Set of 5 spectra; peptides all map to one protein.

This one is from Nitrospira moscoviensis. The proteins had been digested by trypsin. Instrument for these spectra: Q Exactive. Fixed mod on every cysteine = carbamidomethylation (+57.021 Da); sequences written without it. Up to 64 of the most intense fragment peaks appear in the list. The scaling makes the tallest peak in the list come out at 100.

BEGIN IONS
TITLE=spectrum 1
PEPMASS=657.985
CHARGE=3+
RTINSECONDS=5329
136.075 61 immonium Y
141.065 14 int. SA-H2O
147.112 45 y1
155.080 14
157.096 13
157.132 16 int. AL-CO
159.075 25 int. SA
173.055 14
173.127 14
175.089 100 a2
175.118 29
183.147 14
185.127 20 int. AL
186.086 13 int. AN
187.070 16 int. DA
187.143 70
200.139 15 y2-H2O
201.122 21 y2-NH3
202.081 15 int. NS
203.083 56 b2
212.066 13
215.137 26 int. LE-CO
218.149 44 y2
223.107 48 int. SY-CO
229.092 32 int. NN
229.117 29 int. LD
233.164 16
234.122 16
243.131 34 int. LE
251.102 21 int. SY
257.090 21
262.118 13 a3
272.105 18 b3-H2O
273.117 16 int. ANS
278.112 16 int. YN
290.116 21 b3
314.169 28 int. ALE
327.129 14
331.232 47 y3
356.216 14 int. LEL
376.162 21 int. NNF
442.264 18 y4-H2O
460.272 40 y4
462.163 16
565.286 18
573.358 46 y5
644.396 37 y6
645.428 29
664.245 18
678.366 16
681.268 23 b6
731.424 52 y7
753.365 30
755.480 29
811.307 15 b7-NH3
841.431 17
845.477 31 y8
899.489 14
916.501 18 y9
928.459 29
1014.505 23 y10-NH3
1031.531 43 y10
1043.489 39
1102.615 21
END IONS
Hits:
1. AMSYNNFLDANSALELAK (confidence 99%)

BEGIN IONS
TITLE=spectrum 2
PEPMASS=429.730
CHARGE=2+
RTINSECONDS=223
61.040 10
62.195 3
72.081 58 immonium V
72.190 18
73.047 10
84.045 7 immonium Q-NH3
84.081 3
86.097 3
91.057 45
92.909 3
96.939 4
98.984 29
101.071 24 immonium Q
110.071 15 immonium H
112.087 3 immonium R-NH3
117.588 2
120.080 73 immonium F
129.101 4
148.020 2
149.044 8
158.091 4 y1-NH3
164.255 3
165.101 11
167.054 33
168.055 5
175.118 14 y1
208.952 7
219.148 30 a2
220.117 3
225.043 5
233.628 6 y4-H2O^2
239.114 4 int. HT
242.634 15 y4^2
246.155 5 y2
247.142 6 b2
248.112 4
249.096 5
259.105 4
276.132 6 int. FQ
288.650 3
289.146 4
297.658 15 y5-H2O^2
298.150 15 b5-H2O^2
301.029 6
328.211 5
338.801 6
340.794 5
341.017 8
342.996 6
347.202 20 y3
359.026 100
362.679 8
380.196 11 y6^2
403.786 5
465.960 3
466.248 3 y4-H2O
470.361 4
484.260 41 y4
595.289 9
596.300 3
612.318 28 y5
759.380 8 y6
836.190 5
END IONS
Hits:
1. VFQHTAR (confidence 99%)

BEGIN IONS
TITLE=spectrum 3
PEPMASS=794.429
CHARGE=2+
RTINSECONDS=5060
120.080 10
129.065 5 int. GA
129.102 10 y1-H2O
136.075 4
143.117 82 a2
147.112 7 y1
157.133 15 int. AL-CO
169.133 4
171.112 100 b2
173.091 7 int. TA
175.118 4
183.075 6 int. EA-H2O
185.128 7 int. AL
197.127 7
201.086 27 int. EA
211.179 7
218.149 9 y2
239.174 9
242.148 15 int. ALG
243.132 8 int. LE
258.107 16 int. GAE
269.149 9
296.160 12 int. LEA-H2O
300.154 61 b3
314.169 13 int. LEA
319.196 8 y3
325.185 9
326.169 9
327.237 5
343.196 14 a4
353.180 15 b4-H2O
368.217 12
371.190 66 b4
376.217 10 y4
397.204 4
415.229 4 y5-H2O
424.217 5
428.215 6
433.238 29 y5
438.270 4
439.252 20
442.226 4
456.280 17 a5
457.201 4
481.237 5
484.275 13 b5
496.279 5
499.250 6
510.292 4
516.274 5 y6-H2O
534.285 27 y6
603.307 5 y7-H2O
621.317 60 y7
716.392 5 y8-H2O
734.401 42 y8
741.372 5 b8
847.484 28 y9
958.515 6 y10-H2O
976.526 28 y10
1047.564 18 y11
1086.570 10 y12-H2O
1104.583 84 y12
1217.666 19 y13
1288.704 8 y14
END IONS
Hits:
1. GLEALGAEILSTGGTAK (confidence 99%)

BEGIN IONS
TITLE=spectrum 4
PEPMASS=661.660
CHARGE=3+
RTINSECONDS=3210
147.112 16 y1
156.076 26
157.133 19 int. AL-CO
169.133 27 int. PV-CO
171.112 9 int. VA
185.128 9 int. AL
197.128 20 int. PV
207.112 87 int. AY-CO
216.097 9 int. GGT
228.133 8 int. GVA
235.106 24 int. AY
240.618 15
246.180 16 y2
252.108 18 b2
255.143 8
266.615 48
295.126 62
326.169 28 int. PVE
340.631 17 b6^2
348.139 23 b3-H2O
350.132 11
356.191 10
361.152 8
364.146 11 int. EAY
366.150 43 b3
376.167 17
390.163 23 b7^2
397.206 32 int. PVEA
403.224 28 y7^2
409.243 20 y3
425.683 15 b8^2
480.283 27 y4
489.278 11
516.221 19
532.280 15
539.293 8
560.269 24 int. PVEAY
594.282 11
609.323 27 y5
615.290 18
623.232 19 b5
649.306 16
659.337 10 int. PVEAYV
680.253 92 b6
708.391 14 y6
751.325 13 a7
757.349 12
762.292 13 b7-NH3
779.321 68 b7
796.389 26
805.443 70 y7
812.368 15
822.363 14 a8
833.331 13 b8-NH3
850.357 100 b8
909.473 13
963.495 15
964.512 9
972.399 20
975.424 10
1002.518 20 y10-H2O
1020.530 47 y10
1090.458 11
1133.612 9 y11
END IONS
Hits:
1. HNNPCGVALGGTPVEAYVK (confidence 99%)

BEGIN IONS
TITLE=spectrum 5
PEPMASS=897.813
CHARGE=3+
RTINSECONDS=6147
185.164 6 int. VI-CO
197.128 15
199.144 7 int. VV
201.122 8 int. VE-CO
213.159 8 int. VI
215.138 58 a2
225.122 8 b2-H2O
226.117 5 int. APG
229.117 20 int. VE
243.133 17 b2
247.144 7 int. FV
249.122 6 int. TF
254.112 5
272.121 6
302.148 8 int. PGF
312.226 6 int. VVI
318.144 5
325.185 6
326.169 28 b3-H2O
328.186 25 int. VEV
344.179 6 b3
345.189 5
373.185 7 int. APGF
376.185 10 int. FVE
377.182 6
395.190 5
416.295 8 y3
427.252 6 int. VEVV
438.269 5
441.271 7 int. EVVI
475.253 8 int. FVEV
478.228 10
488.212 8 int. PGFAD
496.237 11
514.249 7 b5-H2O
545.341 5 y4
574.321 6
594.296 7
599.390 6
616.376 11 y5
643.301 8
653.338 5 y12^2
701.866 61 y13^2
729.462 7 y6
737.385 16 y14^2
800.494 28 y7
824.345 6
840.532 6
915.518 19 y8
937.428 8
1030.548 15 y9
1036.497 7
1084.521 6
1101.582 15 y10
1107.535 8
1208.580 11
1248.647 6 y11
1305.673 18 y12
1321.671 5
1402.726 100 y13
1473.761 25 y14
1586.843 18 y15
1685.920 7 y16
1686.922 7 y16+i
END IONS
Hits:
1. EITSTFVEVVIAPGFADDALAELKR (confidence 99%)

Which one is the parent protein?
Bifunctional purine biosynthesis protein PurH (purH, A0A0K2GBZ2).

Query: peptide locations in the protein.
GLEALGAEILSTGGTAK (23-39), VFQHTAR (176-182), AMSYNNFLDANSALELAK (249-266), HNNPCGVALGGTPVEAYVK (278-296), EITSTFVEVVIAPGFADDALAELKR (323-347).

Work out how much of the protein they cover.
Sequence coverage is 17% (86 of 517 residues).